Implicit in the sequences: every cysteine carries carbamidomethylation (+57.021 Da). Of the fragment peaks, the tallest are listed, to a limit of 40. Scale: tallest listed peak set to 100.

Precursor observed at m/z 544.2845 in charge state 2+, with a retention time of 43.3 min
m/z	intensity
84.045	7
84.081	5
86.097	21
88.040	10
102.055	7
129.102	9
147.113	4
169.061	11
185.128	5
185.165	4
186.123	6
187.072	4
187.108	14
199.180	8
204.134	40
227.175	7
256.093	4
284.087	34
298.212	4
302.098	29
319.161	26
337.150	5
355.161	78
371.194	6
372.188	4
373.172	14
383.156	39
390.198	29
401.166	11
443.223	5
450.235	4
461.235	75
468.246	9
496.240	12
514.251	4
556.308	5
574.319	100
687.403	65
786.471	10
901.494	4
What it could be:
1) EGDVIIAADGK, probability 0.99
Modified residues: none; Elemental formula: C46H78N12O18; Calculated monoisotopic mass: 1086.5557 Da; Precursor error: -1.2 ppm; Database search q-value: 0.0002; Measured neutral mass: 1086.554 Da
Fragment assignments: imm E-H2O (84.05), imm K-NH3 (84.08), imm L/I (86.10), imm D (88.04), a1 (102.06), y1-H2O (129.10), y1 (147.11), b2-H2O (169.06), IA internal (185.13), y2-H2O (186.12), b2 (187.07), y2-NH3 (187.11), II-CO internal (199.18), y2 (204.13), II internal (227.18), b3-H2O (284.09), IIA internal (298.21), b3 (302.10), y3 (319.16), IAAD internal (371.19), y4-H2O (372.19), y4-NH3 (373.17), b4-H2O (383.16), y4 (390.20), b4 (401.17), y5-H2O (443.22), y5 (461.24), b5-H2O (496.24), b5 (514.25), y6-H2O (556.31), y6 (574.32), y7 (687.40), y8 (786.47), y9 (901.49)

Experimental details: The sample under study is from Segatella baroniae B14. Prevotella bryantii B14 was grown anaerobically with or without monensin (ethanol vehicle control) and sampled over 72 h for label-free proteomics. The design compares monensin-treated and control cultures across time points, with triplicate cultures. Conditions of this sample: strain: B14; material: cells; medium: M2-B. Digest: trypsin. Fragmentation by HCD; spectra measured on Q Exactive HF.